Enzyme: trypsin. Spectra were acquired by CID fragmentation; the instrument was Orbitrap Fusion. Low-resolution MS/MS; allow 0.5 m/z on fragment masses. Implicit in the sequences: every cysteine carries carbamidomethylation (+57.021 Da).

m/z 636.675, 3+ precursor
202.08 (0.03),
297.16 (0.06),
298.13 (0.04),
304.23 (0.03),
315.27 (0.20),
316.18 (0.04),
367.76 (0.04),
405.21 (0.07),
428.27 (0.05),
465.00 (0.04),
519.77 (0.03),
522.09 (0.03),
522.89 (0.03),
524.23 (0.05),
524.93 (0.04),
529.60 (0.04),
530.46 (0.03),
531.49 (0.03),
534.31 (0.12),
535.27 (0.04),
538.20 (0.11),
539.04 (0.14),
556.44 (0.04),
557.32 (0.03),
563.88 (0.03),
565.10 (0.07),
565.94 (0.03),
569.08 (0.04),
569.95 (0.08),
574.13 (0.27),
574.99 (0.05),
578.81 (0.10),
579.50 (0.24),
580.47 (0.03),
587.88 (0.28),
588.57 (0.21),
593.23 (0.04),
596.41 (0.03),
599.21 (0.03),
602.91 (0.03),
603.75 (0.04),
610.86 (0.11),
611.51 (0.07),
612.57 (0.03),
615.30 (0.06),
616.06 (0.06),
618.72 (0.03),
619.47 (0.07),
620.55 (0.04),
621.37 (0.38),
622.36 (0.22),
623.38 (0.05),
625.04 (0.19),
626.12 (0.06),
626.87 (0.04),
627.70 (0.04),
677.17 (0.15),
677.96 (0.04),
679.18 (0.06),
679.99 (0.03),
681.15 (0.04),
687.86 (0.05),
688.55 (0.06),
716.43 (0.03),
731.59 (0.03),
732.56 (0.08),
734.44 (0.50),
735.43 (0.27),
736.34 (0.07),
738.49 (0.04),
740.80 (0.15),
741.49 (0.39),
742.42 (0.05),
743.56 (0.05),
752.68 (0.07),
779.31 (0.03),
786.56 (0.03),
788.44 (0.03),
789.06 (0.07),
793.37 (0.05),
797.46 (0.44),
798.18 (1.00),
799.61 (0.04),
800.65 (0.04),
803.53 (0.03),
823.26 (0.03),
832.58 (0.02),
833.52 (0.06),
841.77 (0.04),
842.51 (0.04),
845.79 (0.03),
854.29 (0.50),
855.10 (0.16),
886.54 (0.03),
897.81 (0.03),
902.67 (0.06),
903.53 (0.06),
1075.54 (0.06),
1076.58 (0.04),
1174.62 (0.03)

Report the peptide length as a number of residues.
Peptide length = 16 residues.

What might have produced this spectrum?
NSIIQTDRFVLSETER
P(correct): 99%

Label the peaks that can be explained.
304.23 y(2), 405.21 y(3), 534.31 y(4), 621.37 y(5), 734.44 y(6), 833.52 y(7), 677.17 y(11)^2, 740.80 y(12)^2, 797.46 y(13)^2, 854.29 y(14)^2, 202.08 b(2), 315.27 b(3), 428.27 b(4), 556.44 b(5), 1075.54 b(9), 1174.62 b(10), 587.88 b(10)^2, 578.81 b(10)-H2O^2, 538.20 b(9)^2 or b(5)-H2O, 535.27 y(4)+i, 735.43 y(6)+i, 1076.58 b(9)+i

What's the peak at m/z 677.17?
What appears at m/z 677.17 is y(11)^2, namely the last 11 residues (TDRFVLSETER), charge 2+.